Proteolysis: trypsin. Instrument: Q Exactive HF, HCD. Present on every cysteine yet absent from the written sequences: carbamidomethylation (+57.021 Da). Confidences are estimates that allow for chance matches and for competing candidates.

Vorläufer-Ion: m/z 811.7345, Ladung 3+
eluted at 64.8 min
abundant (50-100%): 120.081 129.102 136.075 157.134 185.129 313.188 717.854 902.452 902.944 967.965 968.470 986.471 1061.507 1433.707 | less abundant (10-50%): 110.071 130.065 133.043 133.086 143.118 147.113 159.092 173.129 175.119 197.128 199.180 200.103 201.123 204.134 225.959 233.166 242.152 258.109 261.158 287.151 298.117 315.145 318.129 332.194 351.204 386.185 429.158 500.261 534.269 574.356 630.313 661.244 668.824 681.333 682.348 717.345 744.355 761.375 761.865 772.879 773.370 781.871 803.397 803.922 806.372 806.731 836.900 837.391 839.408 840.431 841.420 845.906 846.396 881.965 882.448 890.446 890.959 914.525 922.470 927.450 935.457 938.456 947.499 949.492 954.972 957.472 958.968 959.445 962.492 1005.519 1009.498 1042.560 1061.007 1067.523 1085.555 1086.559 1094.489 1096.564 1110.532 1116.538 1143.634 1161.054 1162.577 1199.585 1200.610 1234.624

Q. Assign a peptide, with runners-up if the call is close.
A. IAQWMIQEPHNVGTFFGCIGK
Reliability: 0.99
Could also be: none in contention

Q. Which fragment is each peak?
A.
m/z 120.081: immonium F
m/z 968.470: y9-H2O+
m/z 313.188: b3+
m/z 1061.507: y18++ 13C
m/z 129.102: y1-H2O+
m/z 157.134: a2+
m/z 185.129: b2+
m/z 902.452: y16++
m/z 986.471: y9+
m/z 967.965: y17++
m/z 1433.707: y13+
m/z 147.113: y1+
m/z 717.345: y13++
m/z 744.355: b13-NH3++
m/z 837.391: y15-NH3++
m/z 110.071: immonium H
m/z 159.092: immonium W
m/z 1234.624: b10+
m/z 1061.007: y18++
m/z 204.134: y2+
m/z 845.906: y15++
m/z 200.103: internal-AQ
m/z 803.397: b14++
m/z 630.313: b5+
m/z 1199.585: y11+
m/z 242.152: internal-IQ
m/z 1116.538: y19-NH3++
m/z 668.824: y12++
m/z 318.129: internal-WM
m/z 386.185: internal-AQW
m/z 258.109: internal-QE
m/z 836.900: y15-H2O++
m/z 781.871: y14++
m/z 681.333: y6+
m/z 534.269: y5+
m/z 287.151: internal-QW-CO
m/z 772.879: y14-H2O++
m/z 133.043: immonium C(cam)
m/z 1085.555: y10+
m/z 773.370: y14-NH3++
m/z 315.145: internal-QW
m/z 959.445: y17-NH3++
m/z 1067.523: y10-H2O+
m/z 958.968: y17-H2O++

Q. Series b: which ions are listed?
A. b2, b3, b5, b10 and b14.

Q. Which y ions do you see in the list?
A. y1, y2, y5, y6, y9, y10, y11, y12, y13, y14, y15, y16, y17 and y18.

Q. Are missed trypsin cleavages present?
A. Zero.